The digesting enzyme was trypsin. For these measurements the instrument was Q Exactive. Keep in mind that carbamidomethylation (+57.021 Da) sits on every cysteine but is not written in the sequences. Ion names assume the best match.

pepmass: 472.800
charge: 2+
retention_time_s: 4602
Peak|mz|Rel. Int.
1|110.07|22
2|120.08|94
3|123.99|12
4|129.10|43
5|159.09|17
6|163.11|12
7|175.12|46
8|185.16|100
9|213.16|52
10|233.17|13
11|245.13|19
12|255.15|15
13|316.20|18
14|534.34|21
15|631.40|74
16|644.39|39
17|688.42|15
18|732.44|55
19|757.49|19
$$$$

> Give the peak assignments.
120.08 Imm-F, 175.12 y1, 185.16 a2, 213.16 b2, 245.13 int(PF), 316.20 y5²⁺, 534.34 y4, 631.40 y5, 732.44 y6

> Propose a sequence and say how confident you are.
LVTPFVLR
Posterior probability: 0.99

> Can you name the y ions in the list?
y1, y4, y5 and y6.